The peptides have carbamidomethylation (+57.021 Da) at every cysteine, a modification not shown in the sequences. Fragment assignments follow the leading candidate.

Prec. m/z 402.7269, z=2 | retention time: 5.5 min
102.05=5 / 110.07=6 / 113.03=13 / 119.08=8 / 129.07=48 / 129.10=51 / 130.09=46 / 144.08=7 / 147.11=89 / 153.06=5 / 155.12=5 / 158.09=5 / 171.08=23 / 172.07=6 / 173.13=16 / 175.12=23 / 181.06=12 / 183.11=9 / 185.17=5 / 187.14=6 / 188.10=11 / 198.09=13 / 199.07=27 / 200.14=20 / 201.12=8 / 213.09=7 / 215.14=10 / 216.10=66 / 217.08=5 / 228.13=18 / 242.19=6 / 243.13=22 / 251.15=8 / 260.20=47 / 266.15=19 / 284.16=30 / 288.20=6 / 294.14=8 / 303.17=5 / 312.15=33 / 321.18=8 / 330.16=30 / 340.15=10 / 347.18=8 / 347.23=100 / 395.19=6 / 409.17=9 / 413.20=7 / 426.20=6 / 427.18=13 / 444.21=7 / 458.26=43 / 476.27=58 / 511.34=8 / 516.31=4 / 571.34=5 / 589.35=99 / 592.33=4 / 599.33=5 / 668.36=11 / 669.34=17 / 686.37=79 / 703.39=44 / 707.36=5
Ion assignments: 147.11 = y1 +K, 260.20 = y2 +L, 347.23 = y3 +S, 476.27 = y4 +E, 589.35 = y5 +L, 703.39 = y6 +N, 216.10 = b2 +TN, 129.10 = y1-H2O, 130.09 = y1-NH3, 242.19 = y2-H2O, 458.26 = y4-H2O, 571.34 = y5-H2O, 686.37 = y6-NH3, 198.09 = b2-H2O, 199.07 = b2-NH3, 312.15 = b3-NH3, 188.10 = a2, 173.13 = internal SL-CO, 183.11 = internal SL-H2O, 200.14 = internal NL-CO, 201.12 = internal SL, 215.14 = internal LE-CO, 217.08 = internal ES, 228.13 = internal NL, 243.13 = internal LE, 330.16 = internal LES, 444.21 = internal NLES, 102.05 = immonium E
First choice: TNLESLK
Confidence in the match: 99%
Chemical formula: C34H61N9O13; Theoretical neutral mass: 803.4389 Da; Backbone bonds with an ion: 6 of 6; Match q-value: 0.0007; Order taken from the database: none

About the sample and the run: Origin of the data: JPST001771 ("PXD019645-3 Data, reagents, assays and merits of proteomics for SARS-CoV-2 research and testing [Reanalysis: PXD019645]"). Cell lysates digested, peptides fractionated into many fractions (possibly stable isotope labelled), analysed by LC-MS/MS on an Orbitrap Fusion Lumos; reanalysed with MaxQuant. Recorded for this sample: material: cells. Proteins were subjected to digestion with trypsin. The instrument was Orbitrap Fusion Lumos.